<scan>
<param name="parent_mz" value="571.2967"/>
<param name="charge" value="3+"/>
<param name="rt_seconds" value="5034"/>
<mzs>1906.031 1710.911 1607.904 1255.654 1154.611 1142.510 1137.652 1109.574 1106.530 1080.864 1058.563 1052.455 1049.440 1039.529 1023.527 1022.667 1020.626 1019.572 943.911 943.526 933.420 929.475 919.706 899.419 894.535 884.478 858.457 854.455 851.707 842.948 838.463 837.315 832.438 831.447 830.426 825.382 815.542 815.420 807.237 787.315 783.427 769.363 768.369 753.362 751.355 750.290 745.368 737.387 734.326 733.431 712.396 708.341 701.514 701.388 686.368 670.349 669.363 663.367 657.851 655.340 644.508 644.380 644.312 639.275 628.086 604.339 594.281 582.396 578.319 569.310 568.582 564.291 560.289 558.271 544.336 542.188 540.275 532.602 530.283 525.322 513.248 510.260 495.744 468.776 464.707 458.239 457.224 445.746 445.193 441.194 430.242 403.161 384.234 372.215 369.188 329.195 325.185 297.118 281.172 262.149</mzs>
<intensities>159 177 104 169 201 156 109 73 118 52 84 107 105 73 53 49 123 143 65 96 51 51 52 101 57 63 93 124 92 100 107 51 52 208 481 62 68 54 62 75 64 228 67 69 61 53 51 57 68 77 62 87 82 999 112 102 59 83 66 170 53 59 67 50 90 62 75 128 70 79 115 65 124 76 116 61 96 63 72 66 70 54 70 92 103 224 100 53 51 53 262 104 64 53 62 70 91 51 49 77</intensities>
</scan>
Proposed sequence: VDIETPNLEGTLTGPR (confident, 99%)
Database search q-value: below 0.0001
Protein: Neuroblast differentiation-associated protein AHNAK (AHNAK, Q09666)
Location: 541-556
Taxon: Homo sapiens
Observed mass: 1710.868 Da
Residues whose order the peaks leave open: V1-E4, T11-L12, G14-R16
Identified fragments:
ion	m/z
int. PNL	325.185
y3	329.195
y4	430.242
b4	457.224
y5-H2O	525.322
b5-H2O	540.275
b5	558.271
y6	644.380
b6	655.340
y7	701.388
b7-H2O	751.355
b7	769.363
y8	830.426
y9	943.526
y10-H2O	1039.529
y11	1154.611
y12	1255.654

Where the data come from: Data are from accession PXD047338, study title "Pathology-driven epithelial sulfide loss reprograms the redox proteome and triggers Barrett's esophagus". Origin (species): Homo sapiens. The study examines protein persulfidation and total proteome changes in esophageal epithelium across healthy squamous, reflux-exposed (GERD) and metaplastic (Barrett's esophagus) tissue from patients. Experimental models altering hydrogen sulfide levels are also used. Recorded for this sample: material: esophageal biopsy. The protease here was trypsin. The mass spectrometer was timsTOF Pro 2.